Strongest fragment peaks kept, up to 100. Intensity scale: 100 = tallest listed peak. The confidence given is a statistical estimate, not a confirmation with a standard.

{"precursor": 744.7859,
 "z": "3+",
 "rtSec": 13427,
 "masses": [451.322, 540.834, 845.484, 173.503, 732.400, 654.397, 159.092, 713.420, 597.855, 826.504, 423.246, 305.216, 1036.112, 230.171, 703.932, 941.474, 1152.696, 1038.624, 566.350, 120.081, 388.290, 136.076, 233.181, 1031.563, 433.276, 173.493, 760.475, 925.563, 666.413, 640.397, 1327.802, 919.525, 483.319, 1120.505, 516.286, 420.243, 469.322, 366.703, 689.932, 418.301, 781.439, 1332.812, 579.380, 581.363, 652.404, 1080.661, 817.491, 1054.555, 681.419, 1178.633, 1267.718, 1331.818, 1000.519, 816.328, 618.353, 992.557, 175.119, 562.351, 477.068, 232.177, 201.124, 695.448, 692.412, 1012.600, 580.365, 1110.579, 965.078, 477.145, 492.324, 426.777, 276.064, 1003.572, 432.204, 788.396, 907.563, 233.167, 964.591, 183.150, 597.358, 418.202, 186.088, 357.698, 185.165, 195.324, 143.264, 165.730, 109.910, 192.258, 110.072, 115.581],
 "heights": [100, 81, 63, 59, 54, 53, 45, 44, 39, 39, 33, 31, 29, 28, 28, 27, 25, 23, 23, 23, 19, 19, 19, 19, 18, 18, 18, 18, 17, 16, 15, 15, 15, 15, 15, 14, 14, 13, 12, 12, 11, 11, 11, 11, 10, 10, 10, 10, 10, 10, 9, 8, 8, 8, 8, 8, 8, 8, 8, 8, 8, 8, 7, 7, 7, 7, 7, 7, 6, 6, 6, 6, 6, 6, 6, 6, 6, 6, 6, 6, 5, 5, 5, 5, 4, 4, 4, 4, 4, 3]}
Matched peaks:
451.32 → y1
566.35 → y2
713.42 → y3
826.50 → y4
925.56 → y5
1152.70 → y7
1267.72 → y8
423.25 → y8^3+
420.24 → b1
426.78 → b2^2+
483.32 → b3^2+
1080.66 → b4
540.83 → b4^2+
597.86 → b5^2+
654.40 → b6^2+
703.93 → b7^2+
760.48 → b8^2+
907.56 → y5-H2O
120.08 → imm(F)
305.22 → tag ion
Proposed sequence: [TMTpro]-DK[TMTpro]LN[Deamidated]NLVLFDK[TMTpro]
How sure: very strong
Molecular formula: C84[13C]21H173N17[15N]6O28; Precursor mass error: +0.5 ppm; Protein match: Small ribosomal subunit protein eS25 (Rps25, P62852); Position in protein: 42-52; Organism: Mus musculus; Measured neutral mass: 2231.336 Da; Order not shown by the fragments: none

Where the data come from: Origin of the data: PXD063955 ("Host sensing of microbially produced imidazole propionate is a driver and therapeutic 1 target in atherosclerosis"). The sample comes from Mus musculus. Digestion: trypsin. Peptides were fragmented with HCD and the spectra were recorded on Orbitrap Fusion.